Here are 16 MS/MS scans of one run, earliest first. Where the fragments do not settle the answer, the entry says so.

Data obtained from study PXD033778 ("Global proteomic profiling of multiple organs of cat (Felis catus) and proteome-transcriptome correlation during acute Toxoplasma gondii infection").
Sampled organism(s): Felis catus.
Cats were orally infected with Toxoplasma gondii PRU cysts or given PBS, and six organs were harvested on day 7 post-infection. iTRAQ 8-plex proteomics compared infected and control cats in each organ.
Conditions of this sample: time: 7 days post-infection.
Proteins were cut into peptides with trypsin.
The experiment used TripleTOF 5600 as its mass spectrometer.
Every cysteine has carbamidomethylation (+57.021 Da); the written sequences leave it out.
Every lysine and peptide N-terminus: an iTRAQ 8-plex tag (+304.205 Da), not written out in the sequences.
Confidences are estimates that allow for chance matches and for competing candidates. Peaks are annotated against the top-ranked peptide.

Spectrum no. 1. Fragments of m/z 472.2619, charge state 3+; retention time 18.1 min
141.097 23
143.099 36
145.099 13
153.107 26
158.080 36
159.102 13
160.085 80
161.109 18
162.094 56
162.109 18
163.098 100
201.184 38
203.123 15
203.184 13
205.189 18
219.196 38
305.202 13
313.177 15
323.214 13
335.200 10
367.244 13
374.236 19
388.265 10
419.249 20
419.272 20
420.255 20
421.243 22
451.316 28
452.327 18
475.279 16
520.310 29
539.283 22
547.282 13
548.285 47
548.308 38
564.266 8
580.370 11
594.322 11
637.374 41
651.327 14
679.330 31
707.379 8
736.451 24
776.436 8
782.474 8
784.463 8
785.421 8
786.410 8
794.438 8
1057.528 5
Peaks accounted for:
451.316  y1 +K
580.370  y2 +E
637.374  y3 +G
736.451  y4 +V
419.249  b1 +N
548.308  b2 +E
679.330  b3 +M
520.310  a2
Suggested sequence: NEMVGEK - high, 98%
Order not shown by the fragments: none

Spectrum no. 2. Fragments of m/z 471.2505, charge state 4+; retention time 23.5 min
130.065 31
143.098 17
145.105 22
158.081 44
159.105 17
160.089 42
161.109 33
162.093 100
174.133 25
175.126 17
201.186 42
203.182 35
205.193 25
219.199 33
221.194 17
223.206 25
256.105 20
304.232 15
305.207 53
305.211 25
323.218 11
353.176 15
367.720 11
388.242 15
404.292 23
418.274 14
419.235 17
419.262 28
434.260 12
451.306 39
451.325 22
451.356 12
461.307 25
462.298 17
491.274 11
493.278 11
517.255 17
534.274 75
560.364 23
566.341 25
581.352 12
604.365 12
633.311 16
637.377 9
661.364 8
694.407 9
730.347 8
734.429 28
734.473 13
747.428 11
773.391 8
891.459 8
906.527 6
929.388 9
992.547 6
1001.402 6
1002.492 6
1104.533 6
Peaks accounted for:
451.325  y1 +K
637.377  y3 +GE
734.429  y4 +P
367.720  y4^2
419.262  b1 +N
534.274  b2 +D
517.255  b2-17
1002.492  b6-18
305.211  intact tag
Suggested sequence: NDVNWSQPGEK - high, 98%
Order not shown by the fragments: V3-Q7, G9-E10

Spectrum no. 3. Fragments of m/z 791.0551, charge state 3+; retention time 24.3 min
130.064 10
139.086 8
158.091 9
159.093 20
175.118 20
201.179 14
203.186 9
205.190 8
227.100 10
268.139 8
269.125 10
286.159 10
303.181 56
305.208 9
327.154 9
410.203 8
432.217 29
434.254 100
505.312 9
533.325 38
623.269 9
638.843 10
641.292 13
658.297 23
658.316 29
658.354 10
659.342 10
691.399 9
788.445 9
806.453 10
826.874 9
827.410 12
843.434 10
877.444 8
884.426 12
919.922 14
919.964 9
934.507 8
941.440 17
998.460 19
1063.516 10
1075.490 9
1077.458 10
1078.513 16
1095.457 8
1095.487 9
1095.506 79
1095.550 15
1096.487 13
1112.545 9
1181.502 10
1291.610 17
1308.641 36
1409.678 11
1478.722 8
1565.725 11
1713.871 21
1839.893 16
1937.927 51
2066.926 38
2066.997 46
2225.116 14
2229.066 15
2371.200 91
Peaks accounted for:
175.118  y1 +R
303.181  y2 +Q
432.217  y3 +E
658.316  y5 +PE
884.426  y7 +PE
941.440  y8 +G
998.460  y9 +G
1095.506  y10 +P
1308.641  y12 +GR
1565.725  y15 +AGE
826.874  y16^2 +S
919.922  y17^2 +W
1937.927  y18 +V
434.254  b1 +E
533.325  b2 +V
934.507  b6
1063.516  b7 +E
638.843  b9^2 +GR
1713.871  b14
158.091  y1-17
641.292  y5-17
1291.610  y12-17
691.399  a3
159.093  Imm-W
Suggested sequence: EVWSAGEGRPGGPEPEEQR - high, 99%
Order not shown by the fragments: A5-G6, G8-R9, P13-E14, P15-E16

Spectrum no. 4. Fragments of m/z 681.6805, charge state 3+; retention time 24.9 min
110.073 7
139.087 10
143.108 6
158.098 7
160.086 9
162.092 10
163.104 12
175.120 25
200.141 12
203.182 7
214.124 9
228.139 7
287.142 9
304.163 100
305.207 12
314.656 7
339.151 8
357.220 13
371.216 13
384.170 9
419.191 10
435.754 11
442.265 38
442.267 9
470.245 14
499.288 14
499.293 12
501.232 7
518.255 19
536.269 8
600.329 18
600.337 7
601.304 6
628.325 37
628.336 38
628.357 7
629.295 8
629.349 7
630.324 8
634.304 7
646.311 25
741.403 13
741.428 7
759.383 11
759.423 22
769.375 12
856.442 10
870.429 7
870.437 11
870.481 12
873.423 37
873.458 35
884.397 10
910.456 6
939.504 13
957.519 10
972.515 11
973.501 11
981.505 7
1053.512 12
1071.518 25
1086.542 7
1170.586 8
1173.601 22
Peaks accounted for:
175.120  y1 +R
304.163  y2 +E
419.191  y3 +D
518.255  y4 +V
646.311  y5 +Q
873.458  y7 +NL
972.515  y8 +V
1086.542  y9 +N
1173.601  y10 +S
442.267  b1 +H
499.293  b2 +G
628.336  b3 +E
741.428  b4 +I
371.216  b4^2
1071.518  b7 +ESN
536.269  b7^2
1170.586  b8 +V
870.437  b13^2
501.232  y4-17
629.295  y5-17
314.656  y5-18^2
741.403  y6-18
470.245  b6-18^2
1053.512  b7-18
634.304  b9-17^2
600.337  a3
110.073  Imm-H
Suggested sequence: HGEIESNVNLQVDER - high, 99%
Order not shown by the fragments: N9-L10

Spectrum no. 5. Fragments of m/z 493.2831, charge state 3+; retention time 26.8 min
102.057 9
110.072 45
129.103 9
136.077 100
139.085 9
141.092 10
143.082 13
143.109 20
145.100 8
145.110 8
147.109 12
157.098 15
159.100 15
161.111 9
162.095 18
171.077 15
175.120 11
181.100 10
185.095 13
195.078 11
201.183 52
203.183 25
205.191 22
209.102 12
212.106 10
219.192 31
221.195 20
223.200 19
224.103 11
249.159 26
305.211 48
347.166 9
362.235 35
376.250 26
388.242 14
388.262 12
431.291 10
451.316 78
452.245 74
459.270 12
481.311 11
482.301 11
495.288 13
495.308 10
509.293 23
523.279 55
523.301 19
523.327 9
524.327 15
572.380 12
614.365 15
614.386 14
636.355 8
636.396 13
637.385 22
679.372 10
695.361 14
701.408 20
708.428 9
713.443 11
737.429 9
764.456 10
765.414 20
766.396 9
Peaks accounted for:
451.316  y1 +K
614.386  y2 +Y
713.443  y3 +V
452.245  b1 +M(ox)
523.279  b2 +A
636.355  b3 +L
765.414  b4 +E
701.408  b4-64
495.288  a2
136.077  Imm-Y
305.211  intact tag
Suggested sequence: M(ox)ALEVYK - high, 98%
Order not shown by the fragments: none

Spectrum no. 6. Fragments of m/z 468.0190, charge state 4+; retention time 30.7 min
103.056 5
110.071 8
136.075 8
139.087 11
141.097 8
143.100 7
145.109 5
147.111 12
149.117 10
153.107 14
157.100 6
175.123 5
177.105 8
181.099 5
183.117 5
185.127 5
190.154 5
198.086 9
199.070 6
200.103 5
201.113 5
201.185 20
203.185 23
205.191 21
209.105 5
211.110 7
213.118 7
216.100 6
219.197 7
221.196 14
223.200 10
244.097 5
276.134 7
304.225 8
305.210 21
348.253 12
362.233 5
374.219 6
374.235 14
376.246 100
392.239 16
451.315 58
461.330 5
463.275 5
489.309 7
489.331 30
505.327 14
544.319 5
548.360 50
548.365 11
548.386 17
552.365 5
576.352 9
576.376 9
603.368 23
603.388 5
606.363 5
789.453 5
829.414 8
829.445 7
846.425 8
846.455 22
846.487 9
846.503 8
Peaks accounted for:
451.315  y1 +K
548.365  y2 +P
376.246  b1 +A
489.331  b2 +L
603.368  b3 +N
846.455  b6 +EGG
348.253  a1
461.330  a2
305.210  intact tag
Suggested sequence: ALNEGGFQSIPK - high, 99%
Order not shown by the fragments: E4-G6, F7-I10

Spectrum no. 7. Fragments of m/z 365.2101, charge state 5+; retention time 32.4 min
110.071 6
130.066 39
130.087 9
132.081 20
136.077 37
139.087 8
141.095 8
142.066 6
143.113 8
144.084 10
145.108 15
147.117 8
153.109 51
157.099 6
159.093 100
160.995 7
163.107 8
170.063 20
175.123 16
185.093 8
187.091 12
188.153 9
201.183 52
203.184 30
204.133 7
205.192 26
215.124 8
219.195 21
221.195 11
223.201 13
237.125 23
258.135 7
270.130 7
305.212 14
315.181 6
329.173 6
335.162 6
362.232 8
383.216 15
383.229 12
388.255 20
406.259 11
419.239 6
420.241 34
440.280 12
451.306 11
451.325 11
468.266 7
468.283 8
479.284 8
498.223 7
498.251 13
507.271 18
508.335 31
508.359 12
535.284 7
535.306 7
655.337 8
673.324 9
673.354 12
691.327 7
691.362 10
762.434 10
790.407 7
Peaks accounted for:
451.325  y1 +K
508.335  y2 +G
388.255  y5^2 +AVP
420.241  b1 +D
507.271  b2 +S
691.362  b4 +PS
673.354  b4-18
479.284  a2
159.093  Imm-W
305.212  intact tag
Suggested sequence: DSPSVWAAVPGK - high, 98%
Order not shown by the fragments: P3-S4, V5-A7, A8-P10

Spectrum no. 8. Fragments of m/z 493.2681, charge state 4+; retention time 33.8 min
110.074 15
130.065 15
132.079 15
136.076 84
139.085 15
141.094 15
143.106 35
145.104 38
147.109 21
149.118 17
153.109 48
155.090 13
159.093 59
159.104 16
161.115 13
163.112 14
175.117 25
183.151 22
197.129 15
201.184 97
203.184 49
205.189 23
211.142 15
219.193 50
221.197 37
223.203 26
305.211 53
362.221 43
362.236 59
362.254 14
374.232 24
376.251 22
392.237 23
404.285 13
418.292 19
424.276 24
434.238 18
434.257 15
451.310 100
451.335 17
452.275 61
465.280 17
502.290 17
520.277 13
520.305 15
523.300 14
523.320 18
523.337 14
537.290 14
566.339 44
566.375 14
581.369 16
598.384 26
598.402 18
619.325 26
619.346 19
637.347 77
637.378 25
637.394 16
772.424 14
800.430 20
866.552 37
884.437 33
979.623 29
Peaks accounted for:
175.117  y1 +R
884.437  y7
376.251  b1 +A
619.325  b3 +EN
110.074  Imm-H
305.211  intact tag
Suggested sequence: AENLQLLSENELHR - low, 45%; else anything else - low, 55%

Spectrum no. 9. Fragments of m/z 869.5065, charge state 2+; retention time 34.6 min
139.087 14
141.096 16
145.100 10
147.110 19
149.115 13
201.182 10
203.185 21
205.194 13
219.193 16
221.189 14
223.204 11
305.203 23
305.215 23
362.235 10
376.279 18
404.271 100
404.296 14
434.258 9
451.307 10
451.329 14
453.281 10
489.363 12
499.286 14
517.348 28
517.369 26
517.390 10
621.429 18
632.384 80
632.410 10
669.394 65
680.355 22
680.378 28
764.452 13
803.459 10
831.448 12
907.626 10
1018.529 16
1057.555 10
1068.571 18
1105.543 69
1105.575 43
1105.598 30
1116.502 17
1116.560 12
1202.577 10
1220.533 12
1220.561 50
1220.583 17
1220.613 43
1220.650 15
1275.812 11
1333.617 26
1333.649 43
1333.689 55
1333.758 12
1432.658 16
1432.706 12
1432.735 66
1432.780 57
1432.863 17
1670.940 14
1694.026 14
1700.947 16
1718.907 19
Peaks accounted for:
362.235  b1 +G
831.448  b6
1057.555  b8-18
803.459  a6
305.215  intact tag
Suggested sequence: GTPDGVPFIVK - low, 45%; else anything else - low, 55%

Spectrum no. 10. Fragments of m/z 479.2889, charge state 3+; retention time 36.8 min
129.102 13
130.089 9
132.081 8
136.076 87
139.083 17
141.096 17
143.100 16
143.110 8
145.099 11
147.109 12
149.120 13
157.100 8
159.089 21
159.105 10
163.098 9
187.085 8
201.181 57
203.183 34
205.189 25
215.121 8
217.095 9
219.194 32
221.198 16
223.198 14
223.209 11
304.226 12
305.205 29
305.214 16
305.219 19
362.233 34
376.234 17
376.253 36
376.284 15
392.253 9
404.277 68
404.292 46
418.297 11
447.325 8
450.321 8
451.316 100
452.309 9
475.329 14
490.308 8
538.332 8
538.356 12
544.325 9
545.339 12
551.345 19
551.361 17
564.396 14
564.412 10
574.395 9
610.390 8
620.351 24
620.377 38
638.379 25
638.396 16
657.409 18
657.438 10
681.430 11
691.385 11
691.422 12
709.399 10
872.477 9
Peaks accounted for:
451.316  y1 +K
564.396  y2 +I
404.277  b1 +V
551.345  b2 +F
638.379  b3 +S
872.477  b5 +AY
376.284  a1
610.390  a3
136.076  Imm-Y
Suggested sequence: VFSAYIK - fairly high, 90%
Order not shown by the fragments: A4-Y5

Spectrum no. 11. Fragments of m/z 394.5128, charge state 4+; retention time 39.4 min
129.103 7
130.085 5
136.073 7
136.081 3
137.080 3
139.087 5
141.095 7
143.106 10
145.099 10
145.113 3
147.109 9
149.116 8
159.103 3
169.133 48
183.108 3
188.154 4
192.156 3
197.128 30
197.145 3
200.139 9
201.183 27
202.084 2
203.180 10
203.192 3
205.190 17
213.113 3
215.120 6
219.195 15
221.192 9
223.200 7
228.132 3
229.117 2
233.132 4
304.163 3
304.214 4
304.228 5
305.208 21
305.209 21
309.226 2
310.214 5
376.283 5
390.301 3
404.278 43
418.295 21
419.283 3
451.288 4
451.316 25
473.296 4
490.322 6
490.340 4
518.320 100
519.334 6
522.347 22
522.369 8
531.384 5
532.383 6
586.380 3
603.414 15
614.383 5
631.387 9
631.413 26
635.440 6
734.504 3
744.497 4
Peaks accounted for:
451.316  y1 +K
522.347  y2 +A
635.440  y3 +I
734.504  y4 +V
586.380  y8^2
404.278  b1 +V
518.320  b2 +N
631.413  b3 +I
744.497  b4 +I
614.383  b3-17
376.283  a1
490.322  a2
603.414  a3
310.214  int(IPV)
305.209  intact tag
Suggested sequence: VNIIPVIAK - fairly high, 85%; else VNIVPLIAK - very low, 10%
The evidence is split between these peptides.
Order not shown by the fragments: none

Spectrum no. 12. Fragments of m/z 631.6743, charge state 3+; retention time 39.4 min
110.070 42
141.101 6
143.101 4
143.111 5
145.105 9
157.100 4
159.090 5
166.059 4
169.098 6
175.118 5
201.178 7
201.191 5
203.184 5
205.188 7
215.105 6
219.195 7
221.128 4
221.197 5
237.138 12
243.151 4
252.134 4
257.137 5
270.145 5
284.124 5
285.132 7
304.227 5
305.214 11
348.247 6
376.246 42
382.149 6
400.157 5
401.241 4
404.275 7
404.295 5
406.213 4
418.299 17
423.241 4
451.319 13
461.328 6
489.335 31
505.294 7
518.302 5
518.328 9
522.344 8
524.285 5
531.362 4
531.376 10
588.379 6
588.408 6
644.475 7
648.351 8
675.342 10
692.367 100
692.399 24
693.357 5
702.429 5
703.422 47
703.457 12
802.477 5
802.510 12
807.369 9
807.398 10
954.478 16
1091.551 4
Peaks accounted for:
175.118  y1 +R
423.241  y3 +TF
524.285  y4 +T
692.367  y6 +PA
807.398  y7 +D
954.478  y8 +F
376.246  b1 +A
489.335  b2 +I
588.408  b3 +V
703.422  b4 +D
802.510  b5 +V
406.213  y3-17
675.342  y6-17
141.101  int(PA-28)
169.098  int(PA)
215.105  int(VD)
252.134  int(PAT-18)
270.145  int(PAT)
284.124  int(DPA)
110.070  Imm-H
305.214  intact tag
Suggested sequence: AIVDVHFDPATTFR - high, 99%
Order not shown by the fragments: P9-A10, T12-F13

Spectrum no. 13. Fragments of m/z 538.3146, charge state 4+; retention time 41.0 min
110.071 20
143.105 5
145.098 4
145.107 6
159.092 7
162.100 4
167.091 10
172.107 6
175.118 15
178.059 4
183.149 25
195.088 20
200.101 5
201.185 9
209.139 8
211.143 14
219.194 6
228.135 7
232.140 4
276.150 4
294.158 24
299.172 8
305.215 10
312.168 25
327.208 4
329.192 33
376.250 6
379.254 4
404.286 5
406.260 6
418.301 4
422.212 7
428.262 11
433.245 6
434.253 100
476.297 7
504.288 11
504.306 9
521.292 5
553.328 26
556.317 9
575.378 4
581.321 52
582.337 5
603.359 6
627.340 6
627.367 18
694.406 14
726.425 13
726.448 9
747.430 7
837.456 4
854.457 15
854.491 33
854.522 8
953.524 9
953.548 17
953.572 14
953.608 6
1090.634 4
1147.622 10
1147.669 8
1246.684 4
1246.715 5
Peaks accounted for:
175.118  y1 +R
232.140  y2 +G
329.192  y3 +P
428.262  y4 +V
556.317  y5 +Q
726.425  y7 +VA
854.491  y8 +Q
953.548  y9 +V
1147.622  y11 +GH
1246.715  y12 +V
434.253  b1 +E
581.321  b2 +F
694.406  b3 +L
312.168  y3-17
837.456  y8-17
406.260  a1
553.328  a2
167.091  int(GH-28)
172.107  int(AQ-28)
183.149  int(LP-28)
195.088  int(GH)
200.101  int(AQ)
211.143  int(LP)
228.135  int(VQ)
294.158  int(VGH)
299.172  int(QVA)
422.212  int(GHVQ)
504.288  int(PLVGH)
603.359  int(PLVGHV)
110.071  Imm-H
305.215  intact tag
Suggested sequence: EFLPLVGHVQVAQVPGR - high, 99%
Order not shown by the fragments: P4-L5, G7-H8, V11-A12

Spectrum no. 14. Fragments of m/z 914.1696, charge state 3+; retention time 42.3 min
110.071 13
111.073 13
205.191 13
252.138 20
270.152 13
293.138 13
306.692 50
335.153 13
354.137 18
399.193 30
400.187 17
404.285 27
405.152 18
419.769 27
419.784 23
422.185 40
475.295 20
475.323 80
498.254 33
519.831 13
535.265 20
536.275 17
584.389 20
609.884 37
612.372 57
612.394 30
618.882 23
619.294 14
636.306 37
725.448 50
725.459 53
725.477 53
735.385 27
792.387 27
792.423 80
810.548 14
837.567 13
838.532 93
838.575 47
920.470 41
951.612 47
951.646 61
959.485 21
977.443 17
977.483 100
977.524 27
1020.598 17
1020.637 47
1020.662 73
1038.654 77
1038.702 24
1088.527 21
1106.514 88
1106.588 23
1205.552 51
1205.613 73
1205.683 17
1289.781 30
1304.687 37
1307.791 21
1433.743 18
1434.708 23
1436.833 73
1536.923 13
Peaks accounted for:
335.153  y2 +CR
422.185  y3 +S
535.265  y4 +L
636.306  y5 +T
735.385  y6 +V
920.470  y8 +QG
977.483  y9 +G
1106.514  y10 +E
1205.613  y11 +V
1304.687  y12 +V
404.285  b1 +V
475.323  b2 +A
612.372  b3 +H
306.692  b3^2
725.459  b4 +L
838.532  b5 +L
419.769  b5^2
951.646  b6 +I
1038.654  b7 +S
519.831  b7^2
618.882  b9^2 +PT
1307.791  b10 +A
1436.833  b11 +E
405.152  y3-17
619.294  y5-17
959.485  y9-18
1088.527  y10-18
1020.662  b7-18
609.884  b9-18^2
1289.781  b10-18
584.389  a3
810.548  a5
498.254  int(PTAEV)
110.071  Imm-H
Suggested sequence: VAHLLISPTAEVVEGQGVTLSCR - high, 99%
Order not shown by the fragments: P8-T9, Q16-G17, C22-R23

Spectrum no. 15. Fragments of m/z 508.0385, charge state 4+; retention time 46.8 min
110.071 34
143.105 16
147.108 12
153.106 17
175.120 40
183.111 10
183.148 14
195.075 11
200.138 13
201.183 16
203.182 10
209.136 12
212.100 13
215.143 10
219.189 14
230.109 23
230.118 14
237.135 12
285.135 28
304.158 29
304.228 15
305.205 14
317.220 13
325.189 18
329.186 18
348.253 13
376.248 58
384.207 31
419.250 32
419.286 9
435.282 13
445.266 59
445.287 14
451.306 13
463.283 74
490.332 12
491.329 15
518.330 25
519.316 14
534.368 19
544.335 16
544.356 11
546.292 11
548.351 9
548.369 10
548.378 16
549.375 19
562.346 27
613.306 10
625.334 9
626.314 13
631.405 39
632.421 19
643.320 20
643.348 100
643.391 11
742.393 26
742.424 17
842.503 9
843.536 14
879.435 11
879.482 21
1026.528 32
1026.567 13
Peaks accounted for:
175.120  y1 +R
304.158  y2 +E
546.292  y4 +LE
643.348  y5 +P
742.424  y6 +V
879.482  y7 +H
1026.528  y8 +F
376.248  b1 +A
463.283  b2 +S
562.346  b3 +V
625.334  y5-18
626.314  y5-17
445.266  b2-18
544.335  b3-18
348.253  a1
435.282  a2
237.135  int(HV)
285.135  int(FH)
384.207  int(VFH)
110.071  Imm-H
Suggested sequence: ASVITQVFHVPLEER - high, 99%
Order not shown by the fragments: I4-V7, L12-E13

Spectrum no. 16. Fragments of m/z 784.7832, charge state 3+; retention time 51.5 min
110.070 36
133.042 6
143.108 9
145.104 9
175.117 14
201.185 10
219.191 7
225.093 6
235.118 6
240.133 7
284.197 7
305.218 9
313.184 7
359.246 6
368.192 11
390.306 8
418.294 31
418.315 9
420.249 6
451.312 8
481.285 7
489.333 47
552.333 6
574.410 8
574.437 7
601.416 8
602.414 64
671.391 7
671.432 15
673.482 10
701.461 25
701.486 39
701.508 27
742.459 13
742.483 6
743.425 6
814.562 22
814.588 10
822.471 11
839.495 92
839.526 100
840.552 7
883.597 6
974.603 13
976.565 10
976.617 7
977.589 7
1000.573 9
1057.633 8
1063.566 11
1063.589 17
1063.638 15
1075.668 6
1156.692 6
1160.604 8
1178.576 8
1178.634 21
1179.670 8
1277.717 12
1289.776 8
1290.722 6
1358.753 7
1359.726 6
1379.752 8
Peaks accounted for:
175.117  y1 +R
359.246  y3 +AL
671.432  y6 +AQL
742.459  y7 +A
839.495  y8 +P
976.565  y9 +H
1063.589  y10 +S
1178.634  y11 +D
1277.717  y12 +V
418.294  b1 +L
489.333  b2 +A
602.414  b3 +L
701.486  b4 +V
814.562  b5 +L
974.603  b6 +C
1075.668  b7 +T
822.471  y8-17
1160.604  y11-18
1057.633  b7-18
1156.692  b8-18
1358.753  b10-18
390.306  a1
235.118  int(HP)
240.133  int(PAA)
284.197  int(ALV)
368.192  int(PAAQ)
110.070  Imm-H
133.042  Imm-C(cam)
Suggested sequence: LALVLCTVDSHPAAQLALR - high, 99%
Order not shown by the fragments: A14-L16, A17-L18